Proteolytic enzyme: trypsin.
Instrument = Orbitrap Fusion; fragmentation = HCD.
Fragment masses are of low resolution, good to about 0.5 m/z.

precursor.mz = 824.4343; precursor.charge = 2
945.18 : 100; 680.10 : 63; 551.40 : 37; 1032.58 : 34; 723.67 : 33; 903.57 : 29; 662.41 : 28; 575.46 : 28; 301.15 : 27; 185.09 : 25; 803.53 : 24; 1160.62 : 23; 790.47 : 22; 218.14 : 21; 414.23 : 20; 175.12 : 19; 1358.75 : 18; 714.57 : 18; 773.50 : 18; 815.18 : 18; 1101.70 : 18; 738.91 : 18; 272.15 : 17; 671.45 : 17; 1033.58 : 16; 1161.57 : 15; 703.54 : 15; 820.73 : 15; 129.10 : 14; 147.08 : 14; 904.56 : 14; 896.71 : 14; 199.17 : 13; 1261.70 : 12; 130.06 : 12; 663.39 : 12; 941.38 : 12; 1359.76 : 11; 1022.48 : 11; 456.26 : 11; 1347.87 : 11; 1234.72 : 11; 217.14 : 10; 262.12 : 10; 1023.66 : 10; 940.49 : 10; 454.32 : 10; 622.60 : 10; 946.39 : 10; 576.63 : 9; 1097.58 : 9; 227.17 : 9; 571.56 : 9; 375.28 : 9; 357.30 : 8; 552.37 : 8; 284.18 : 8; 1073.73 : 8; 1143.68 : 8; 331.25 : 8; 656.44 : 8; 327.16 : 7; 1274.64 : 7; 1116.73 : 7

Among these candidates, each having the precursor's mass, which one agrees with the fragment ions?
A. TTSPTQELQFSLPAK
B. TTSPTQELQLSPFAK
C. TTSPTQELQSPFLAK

Candidate C, TTSPTQELQSPFLAK. The b and y ion matches total 12 for A, 12 for B and 15 for C.

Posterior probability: 0.99
Annotation: 129.10 y1-H2O, 147.08 y1, 175.12 a2, 185.09 b2-H2O, 218.14 y2, 262.12 a3, 272.15 b3-H2O, 331.25 y3, 575.46 y5, 576.63 y5+i, 662.41 y6, 663.39 y6+i, 680.10 y12^2, 723.67 y13^2, 790.47 y7, 903.57 y8, 904.56 y8+i, 1032.58 y9, 1033.58 y9+i, 1143.68 y10-NH3, 1160.62 y10, 1161.57 y10+i, 1261.70 y11, 1358.75 y12, 1359.76 y12+i